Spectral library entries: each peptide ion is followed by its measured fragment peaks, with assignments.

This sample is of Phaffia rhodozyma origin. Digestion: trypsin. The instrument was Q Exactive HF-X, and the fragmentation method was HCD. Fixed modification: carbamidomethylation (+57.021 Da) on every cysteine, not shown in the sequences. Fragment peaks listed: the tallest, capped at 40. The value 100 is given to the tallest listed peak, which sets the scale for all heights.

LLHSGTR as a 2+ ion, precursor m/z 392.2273
    [110.072,44.2] (immonium H)
    [114.091,12.7]
    [129.102,24.3]
    [130.086,8.5]
    [136.076,11.4]
    [147.113,12.0]
    [149.023,54.7]
    [159.113,100.0]
    [167.034,11.0]
    [171.113,9.4]
    [171.149,7.2]
    [175.119,16.7] (y1)
    [187.108,15.6]
    [199.180,30.5] (a2)
    [225.098,7.0] (internal HS)
    [248.653,6.5]
    [249.154,7.9]
    [251.150,6.6] (internal LH)
    [270.137,22.5] (y5-H2O++)
    [279.143,73.2] (y5++)
    [328.174,9.8]
    [328.680,6.8]
    [333.189,7.5] (y3)
    [335.685,14.5] (y6++)
    [341.197,25.2]
    [357.067,9.0]
    [359.239,7.0]
    [364.234,7.5] (b3)
    [386.695,6.8]
    [420.220,47.5] (y4)
    [444.209,12.7]
    [465.233,6.9]
    [493.744,12.8]
    [494.245,18.8]
    [497.302,8.5]
    [519.297,7.0]
    [557.277,48.4] (y5)
    [583.330,6.7]
    [584.333,18.0]
    [670.357,8.4] (y6)
Confidence: 99%

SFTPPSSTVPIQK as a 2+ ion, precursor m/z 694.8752
    [129.102,6.1] (y1-H2O)
    [136.076,16.5]
    [147.113,6.8] (y1)
    [171.113,6.7]
    [175.119,11.9]
    [201.124,5.7]
    [207.113,17.7] (a2)
    [219.113,7.8]
    [229.118,5.0]
    [230.081,59.8]
    [235.108,20.4] (b2)
    [247.108,9.2]
    [258.145,4.8] (y2-NH3)
    [275.171,6.9] (y2)
    [294.079,6.8]
    [311.106,57.3]
    [336.155,6.8] (b3)
    [339.202,4.8] (internal PIQ)
    [424.189,10.3]
    [466.252,16.4]
    [478.774,14.9] (y9++)
    [485.308,27.1] (y4)
    [493.211,5.8]
    [507.227,12.4]
    [525.235,6.4]
    [527.300,100.0] (y10++)
    [537.289,51.0]
    [568.820,5.1] (y11-H2O++)
    [569.288,8.2] (internal PPSSTV)
    [652.316,23.5]
    [683.370,6.2]
    [765.400,37.0]
    [779.429,5.6]
    [859.490,5.3] (y8)
    [864.469,23.1]
    [909.516,8.9]
    [956.540,21.3] (y9)
    [965.516,40.7]
    [1053.593,18.6] (y10)
    [1078.600,38.3]
Confidence: 99%

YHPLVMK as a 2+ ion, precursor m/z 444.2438
    [110.071,16.2] (immonium H)
    [120.081,4.1]
    [129.102,52.4] (y1-H2O)
    [130.086,7.4] (y1-NH3)
    [136.076,8.9] (immonium Y)
    [143.118,4.5]
    [147.113,12.1] (y1)
    [149.045,4.5]
    [166.061,9.7]
    [167.055,23.3]
    [169.133,4.2]
    [175.119,10.4]
    [183.149,5.0]
    [187.144,8.1]
    [197.128,4.2]
    [211.144,13.2]
    [217.260,4.3]
    [225.042,5.1]
    [228.114,6.1]
    [239.095,12.2]
    [242.149,6.8]
    [273.134,13.5] (a2)
    [278.153,8.8] (y2)
    [284.103,16.7]
    [301.129,35.4] (b2)
    [310.213,14.7] (internal PLV)
    [341.017,7.5]
    [342.997,4.0]
    [353.157,4.1]
    [359.028,100.0]
    [362.712,5.3] (y6++)
    [377.221,5.9] (y3)
    [387.270,4.2]
    [398.214,8.5]
    [515.329,5.3]
    [587.358,26.5] (y5)
    [603.345,4.9]
    [644.372,8.0]
    [673.343,4.1]
    [840.493,17.2]
Confidence: 99%

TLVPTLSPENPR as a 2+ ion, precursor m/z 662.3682
    [110.071,5.9]
    [120.081,7.4]
    [127.086,6.1]
    [129.102,10.9]
    [136.075,12.0]
    [147.113,7.2]
    [171.113,12.5] (internal PT-CO)
    [173.129,14.3] (internal LS-CO)
    [175.119,11.4] (y1)
    [181.097,11.3] (internal PT-H2O)
    [187.107,5.0]
    [187.144,47.8] (a2)
    [199.107,20.5] (internal PT)
    [201.123,12.7] (internal LS)
    [215.139,100.0] (b2)
    [217.244,6.3]
    [234.124,12.2]
    [262.118,5.1]
    [269.186,5.3]
    [272.172,11.3] (y2)
    [294.180,10.3]
    [314.208,11.1] (b3)
    [386.213,5.1] (y3)
    [399.223,9.0] (internal PTLS)
    [505.767,41.8] (y9++)
    [555.300,6.2] (y10++)
    [612.310,34.3] (y5)
    [692.385,4.4]
    [699.342,33.8] (y6)
    [812.425,25.0] (y7)
    [844.411,7.3]
    [875.468,5.1]
    [876.476,7.7]
    [913.472,14.6] (y8)
    [914.463,7.8]
    [962.453,4.7]
    [1010.525,95.1] (y9)
    [1038.553,6.2]
    [1061.520,4.5]
    [1109.593,5.4] (y10)
Confidence: 99%